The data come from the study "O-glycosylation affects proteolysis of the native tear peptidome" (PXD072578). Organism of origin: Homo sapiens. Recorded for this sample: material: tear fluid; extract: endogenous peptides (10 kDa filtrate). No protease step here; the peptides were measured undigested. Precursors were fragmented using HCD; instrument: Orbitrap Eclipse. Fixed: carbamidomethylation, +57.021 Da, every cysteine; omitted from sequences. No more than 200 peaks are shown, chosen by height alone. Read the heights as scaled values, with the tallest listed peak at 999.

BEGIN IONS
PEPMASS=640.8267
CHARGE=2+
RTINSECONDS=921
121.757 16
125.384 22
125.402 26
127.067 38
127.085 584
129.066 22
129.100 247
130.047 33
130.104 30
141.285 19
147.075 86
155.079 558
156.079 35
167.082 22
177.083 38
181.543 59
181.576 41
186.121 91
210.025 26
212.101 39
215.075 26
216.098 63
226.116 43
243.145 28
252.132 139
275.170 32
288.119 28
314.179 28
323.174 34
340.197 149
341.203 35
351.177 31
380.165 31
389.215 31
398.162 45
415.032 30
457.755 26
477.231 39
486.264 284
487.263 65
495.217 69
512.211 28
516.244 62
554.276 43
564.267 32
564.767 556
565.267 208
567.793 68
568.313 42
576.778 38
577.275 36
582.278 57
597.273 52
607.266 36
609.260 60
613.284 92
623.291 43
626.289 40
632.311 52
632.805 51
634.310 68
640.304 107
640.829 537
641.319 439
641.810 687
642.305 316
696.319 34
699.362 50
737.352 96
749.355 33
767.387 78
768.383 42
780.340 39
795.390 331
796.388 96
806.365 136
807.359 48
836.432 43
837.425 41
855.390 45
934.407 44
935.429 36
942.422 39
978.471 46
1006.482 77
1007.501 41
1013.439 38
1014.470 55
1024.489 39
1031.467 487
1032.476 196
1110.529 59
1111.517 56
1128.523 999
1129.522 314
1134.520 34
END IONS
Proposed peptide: AGKGMHGGVPGGKQ
P(correct): 0.99
Elemental formula: C53H89N19O16S | Calculated monoisotopic mass: 1279.6455 Da | Precursor mass error: -5.2 ppm | Bonds covered: 10 of 13 | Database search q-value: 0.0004 | Protein: Extracellular glycoprotein lacritin (LACRT, Q9GZZ8) | Residues: 102-115 | Taxon: Homo sapiens | Precursor neutral mass: 1279.639 Da | Order not shown by the fragments: A1-G2
Fragment ions:
147.075,y1
275.170,y2
389.215,y4
486.264,y5
836.432,y9
1024.489,y11
129.066,b2
314.179,b4
582.278,b6
696.319,b8
795.390,b9
1006.482,b12
567.793,b13^2+
130.047,y1-NH3
568.313,y6-NH3
564.267,b6-H2O
632.311,prec-NH3^2+
640.829,prec^2+
487.263,y5 isotope
796.388,b9 isotope
Another precursor seems to contribute: GPPPQGDNKSQSA, 2+, precursor 641.80. Ions: b2 155.079, b3 252.132, y6 634.310, y8 806.365, y10 1031.467, y11 1128.523